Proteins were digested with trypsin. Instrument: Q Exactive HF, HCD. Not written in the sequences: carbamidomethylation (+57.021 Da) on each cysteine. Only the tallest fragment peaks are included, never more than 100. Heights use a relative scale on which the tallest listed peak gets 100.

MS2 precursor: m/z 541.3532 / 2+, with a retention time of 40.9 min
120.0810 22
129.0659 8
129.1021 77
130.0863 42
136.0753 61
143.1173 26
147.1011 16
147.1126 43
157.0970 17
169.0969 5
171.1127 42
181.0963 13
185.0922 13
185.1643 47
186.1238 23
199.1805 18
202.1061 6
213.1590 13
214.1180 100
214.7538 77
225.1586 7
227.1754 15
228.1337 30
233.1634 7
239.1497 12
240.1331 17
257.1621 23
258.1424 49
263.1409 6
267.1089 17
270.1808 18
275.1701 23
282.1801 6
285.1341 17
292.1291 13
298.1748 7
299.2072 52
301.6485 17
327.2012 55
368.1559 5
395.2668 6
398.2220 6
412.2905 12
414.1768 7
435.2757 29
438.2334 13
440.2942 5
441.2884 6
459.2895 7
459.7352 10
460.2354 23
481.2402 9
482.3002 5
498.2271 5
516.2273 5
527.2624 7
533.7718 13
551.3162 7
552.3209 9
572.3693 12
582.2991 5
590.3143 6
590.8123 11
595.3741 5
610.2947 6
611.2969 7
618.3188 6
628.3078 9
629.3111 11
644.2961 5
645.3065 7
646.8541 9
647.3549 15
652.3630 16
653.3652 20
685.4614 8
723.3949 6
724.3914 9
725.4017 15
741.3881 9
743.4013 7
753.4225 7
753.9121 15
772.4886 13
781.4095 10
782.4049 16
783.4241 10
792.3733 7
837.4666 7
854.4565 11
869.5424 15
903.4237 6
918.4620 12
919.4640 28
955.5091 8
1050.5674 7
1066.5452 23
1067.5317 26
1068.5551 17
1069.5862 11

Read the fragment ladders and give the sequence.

The 2+ precursor at m/z 541.3532 corresponds to a neutral mass of 1080.692 Da.

y series from the C-terminal end, starting value H2O + H+ (19.018):
y1 147.1126: +128.0948 = K
y2 275.1701: +128.0575 = Q
y4 459.2895: +184.1194 = a gap, perhaps A + L/I
y5 572.3693: +113.0798 = L/I
y6 685.4614: +113.0921 = L/I
y7 772.4886: +87.0272 = S
y8 869.5424: +97.0538 = P
What remains between the final y ion and the whole peptide (MH+)? 212.16 = a gap, perhaps L/I + V

Sequence with mass gaps: [gap 212.16]PSLL[gap 184.1194]QK. Leu and Ile weigh the same, so both are written L.

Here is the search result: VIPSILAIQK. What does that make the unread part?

- VI: calculated 212.152, observed 212.16
- AI: calculated 184.121, observed 184.1194
Total: 1080.691 Da calculated, 1080.692 Da from the precursor.

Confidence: 0.99
Assignments: 129.1021 -> y1-H2O | 130.0863 -> y1-NH3 | 147.1126 -> y1 | 185.1643 -> a2 | 213.1590 -> b2 | 257.1621 -> y2-H2O | 258.1424 -> y2-NH3 | 275.1701 -> y2 | 435.2757 -> y8 2+ | 459.2895 -> y4 | 572.3693 -> y5 | 685.4614 -> y6 | 772.4886 -> y7 | 869.5424 -> y8